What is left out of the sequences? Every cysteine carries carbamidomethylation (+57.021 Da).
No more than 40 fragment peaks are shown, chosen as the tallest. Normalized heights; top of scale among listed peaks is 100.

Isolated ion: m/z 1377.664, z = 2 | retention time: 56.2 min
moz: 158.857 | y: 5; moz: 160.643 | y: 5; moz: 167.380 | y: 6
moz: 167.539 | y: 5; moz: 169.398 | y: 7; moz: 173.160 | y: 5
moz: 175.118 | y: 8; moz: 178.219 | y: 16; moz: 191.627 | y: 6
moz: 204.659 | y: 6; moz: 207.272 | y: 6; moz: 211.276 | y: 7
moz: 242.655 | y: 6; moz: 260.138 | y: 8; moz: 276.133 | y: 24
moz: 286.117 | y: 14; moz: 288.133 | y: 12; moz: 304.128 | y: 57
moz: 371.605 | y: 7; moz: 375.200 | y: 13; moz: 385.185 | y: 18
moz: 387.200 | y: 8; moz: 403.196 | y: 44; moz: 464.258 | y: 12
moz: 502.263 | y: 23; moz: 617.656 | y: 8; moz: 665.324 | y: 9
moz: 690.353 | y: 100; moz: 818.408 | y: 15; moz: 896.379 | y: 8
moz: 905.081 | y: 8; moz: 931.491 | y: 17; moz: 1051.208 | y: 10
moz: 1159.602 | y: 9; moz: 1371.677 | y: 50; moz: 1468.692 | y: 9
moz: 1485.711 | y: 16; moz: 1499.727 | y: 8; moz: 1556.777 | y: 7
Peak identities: [(175.118, "y1"), (464.258, "y4"), (690.353, "y6"), (818.408, "y7"), (931.491, "y8"), (1159.602, "y10"), (1371.677, "y12"), (1485.711, "y13"), (304.128, "b2"), (403.196, "b3"), (502.263, "b4"), (665.324, "b5"), (1468.692, "y13-NH3"), (286.117, "b2-H2O"), (385.185, "b3-H2O"), (276.133, "a2"), (375.200, "a3")]
ID: (ac)-NFVVYATGDFLNPDEVLQPEFAAR
Confidence: fairly confident
PTMs: acetylation on the N-terminus; Chemical formula: C127H184N30O39; Monoisotopic mass: 2753.3337 Da; Intensity explained: 73%; Bond coverage: 12 of 23; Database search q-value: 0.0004; Observed mass: 2753.313 Da; Order taken from the database: N1-F2, A6-L11, P13-D14, E15-V16, P19-E20, F21-A23

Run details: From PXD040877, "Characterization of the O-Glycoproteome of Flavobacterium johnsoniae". Sample from Flavobacterium johnsoniae UW101. Recorded for this sample: strain: UW101; material: soluble fraction; extract: SDS-PAGE gel bands, trypsin digest. Digestion: trypsin. Tandem mass spectra were obtained on Orbitrap Fusion Lumos.